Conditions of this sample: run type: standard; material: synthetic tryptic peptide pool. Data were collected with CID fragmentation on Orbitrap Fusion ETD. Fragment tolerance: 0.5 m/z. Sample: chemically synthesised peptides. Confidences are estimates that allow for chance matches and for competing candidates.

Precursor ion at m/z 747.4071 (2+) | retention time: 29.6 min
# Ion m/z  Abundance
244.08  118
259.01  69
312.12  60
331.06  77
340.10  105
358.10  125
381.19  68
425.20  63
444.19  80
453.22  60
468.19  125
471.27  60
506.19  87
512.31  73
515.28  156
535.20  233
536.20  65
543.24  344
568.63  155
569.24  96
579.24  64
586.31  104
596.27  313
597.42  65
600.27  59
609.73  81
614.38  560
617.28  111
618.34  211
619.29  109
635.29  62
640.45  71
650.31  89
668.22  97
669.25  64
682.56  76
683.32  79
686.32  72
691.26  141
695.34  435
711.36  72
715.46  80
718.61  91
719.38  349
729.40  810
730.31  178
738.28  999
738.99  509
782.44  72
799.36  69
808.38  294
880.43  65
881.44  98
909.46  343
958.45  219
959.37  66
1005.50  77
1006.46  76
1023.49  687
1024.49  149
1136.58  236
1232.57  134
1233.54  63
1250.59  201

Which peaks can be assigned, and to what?
y2 (244.08); b2 (259.01); b3-H2O (340.10); b3 (358.10); y3 (381.19); b4-H2O (453.22); y4 (468.19); b4 (471.27); y9++ (512.31); y10++ (569.24); y5-NH3 (579.24); y5 (596.27); y5 isotope (597.42); y11++ (618.34); b6-H2O (668.22); b6 (686.32); y6 (695.34); prec-H2O++ (738.28); b7-NH3 (782.44); b7 (799.36); y7 (808.38); b8-H2O (880.43); b8-NH3 (881.44); y8 (909.46); y9-H2O (1005.50); y9 (1023.49); y9 isotope (1024.49); y10 (1136.58); b11-H2O (1232.57); b11 (1250.59)

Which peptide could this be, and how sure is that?
EEVINTLVQSHPK
Match probability: 0.90
Not ruled out: -

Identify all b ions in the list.
b2, b3, b4, b6, b7 and b11.